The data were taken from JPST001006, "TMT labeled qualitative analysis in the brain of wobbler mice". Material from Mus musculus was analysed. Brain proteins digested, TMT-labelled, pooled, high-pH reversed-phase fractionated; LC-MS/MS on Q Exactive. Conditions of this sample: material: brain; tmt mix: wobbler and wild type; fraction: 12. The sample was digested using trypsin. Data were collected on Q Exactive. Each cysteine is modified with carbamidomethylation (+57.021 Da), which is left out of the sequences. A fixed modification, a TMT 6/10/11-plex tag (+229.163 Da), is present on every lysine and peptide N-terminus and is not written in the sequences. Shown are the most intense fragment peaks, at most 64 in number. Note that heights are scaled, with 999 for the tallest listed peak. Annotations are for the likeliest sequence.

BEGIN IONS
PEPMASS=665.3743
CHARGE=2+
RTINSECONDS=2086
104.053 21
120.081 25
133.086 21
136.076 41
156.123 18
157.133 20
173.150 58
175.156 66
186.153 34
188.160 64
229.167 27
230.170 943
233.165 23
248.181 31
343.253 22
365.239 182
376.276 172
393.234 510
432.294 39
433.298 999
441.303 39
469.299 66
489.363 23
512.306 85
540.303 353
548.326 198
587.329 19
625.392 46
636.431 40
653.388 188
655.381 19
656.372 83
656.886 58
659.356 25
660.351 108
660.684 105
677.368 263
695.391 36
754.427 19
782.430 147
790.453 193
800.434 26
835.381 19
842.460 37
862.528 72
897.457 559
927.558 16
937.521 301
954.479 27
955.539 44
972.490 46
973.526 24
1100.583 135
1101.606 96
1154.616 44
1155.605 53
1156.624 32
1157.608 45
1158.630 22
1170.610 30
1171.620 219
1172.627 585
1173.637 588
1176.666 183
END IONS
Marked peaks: 376.276 = y(1) +K, 433.298 = y(2) +G, 548.326 = y(3) +D, 677.368 = y(4) +E, 790.453 = y(5) +I, 937.521 = y(6) +F, 393.234 = b(1) +Y, 540.303 = b(2) +F, 653.388 = b(3) +I, 782.430 = b(4) +E, 897.457 = b(5) +D, 954.479 = b(6) +G, 659.356 = y(4)-H2O, 365.239 = a(1), 512.306 = a(2), 625.392 = a(3), 656.372 = precursor-H2O^2, 120.081 = immonium F, 136.076 = immonium Y, 230.170 = tag ion
Top hit: YFIEDGK
Match probability: 95%
Other contenders: YFLEDGK (5%)
Modifications: only the fixed ones
Chemical formula: C57[13C]8H98N10[15N]2O17
Monoisotopic mass: 1328.7382 Da
Intensity explained: 62%
Residues the ladder does not order: none